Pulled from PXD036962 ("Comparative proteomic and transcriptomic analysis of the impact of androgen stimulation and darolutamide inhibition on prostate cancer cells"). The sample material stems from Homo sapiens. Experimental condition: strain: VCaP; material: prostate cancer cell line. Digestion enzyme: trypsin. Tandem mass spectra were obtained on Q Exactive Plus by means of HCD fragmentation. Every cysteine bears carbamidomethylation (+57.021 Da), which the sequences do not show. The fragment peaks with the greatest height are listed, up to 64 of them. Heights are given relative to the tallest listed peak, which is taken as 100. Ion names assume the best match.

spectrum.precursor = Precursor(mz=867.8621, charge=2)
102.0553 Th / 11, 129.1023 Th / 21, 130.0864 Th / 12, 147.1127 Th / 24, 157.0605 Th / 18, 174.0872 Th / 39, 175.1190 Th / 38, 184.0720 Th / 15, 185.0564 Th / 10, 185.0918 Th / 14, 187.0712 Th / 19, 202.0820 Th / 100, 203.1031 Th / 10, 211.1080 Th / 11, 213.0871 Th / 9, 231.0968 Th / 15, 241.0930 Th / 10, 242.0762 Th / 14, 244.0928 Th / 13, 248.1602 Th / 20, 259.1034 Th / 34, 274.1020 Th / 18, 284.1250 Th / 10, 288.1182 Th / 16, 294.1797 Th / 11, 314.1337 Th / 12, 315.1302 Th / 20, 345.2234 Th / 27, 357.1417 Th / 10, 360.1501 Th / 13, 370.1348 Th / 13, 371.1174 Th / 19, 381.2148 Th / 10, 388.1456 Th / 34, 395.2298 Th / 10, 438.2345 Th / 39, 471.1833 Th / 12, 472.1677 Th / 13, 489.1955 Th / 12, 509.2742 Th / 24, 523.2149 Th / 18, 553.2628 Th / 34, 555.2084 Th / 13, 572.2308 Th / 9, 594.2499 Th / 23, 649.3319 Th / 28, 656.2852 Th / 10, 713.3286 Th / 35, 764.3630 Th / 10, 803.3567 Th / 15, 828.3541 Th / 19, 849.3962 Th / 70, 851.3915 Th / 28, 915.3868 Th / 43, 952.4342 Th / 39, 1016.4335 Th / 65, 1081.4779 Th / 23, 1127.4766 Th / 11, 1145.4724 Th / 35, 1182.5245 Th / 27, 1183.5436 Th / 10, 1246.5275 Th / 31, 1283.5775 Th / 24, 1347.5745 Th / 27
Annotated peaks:
- 147.1127: y1 +K
- 248.1602: y2 +T
- 395.2298: y3 +F
- 509.2742: y4 +N
- 713.3286: y6 +GM[Oxidation]
- 828.3541: y7 +D
- 915.3868: y8 +S
- 1016.4335: y9 +T
- 1145.4724: y10 +E
- 1246.5275: y11 +T
- 1347.5745: y12 +T
- 202.0820: b2 +NS
- 259.1034: b3 +G
- 388.1456: b4 +E
- 489.1955: b5 +T
- 129.1023: y1-H2O
- 130.0864: y1-NH3
- 649.3319: y6-CH4SO
- 851.3915: y8-CH4SO
- 952.4342: y9-CH4SO
- 1081.4779: y10-CH4SO
- 1127.4766: y10-H2O
- 1182.5245: y11-CH4SO
- 1283.5775: y12-CH4SO
- 184.0720: b2-H2O
- 185.0564: b2-NH3
- 241.0930: b3-H2O
- 242.0762: b3-NH3
- 370.1348: b4-H2O
- 371.1174: b4-NH3
- 471.1833: b5-H2O
- 472.1677: b5-NH3
- 572.2308: b6-H2O
- 174.0872: a2
- 360.1501: a4
- 185.0918: int TT-H2O
- 187.0712: int GE
- 203.1031: int TT
- 213.0871: int ET-H2O
- 231.0968: int ET
- 274.1020: int SGE
- 288.1182: int GET
- 102.0553: immonium E
Proposed peptide: NSGETTETSDGM[Oxidation]NFTK
Confidence in the match: secure, 99%
Modified residues: oxidation on M12 | Chemical formula: C68H107N19O32S | Error: +2.7 ppm | Share of listed intensity explained: 70% | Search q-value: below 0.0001 | Protein match: Protein prune homolog 2 (PRUNE2, Q8WUY3) | Location: 1439-1454 | Protein's organism: Homo sapiens | Neutral mass: 1733.710 Da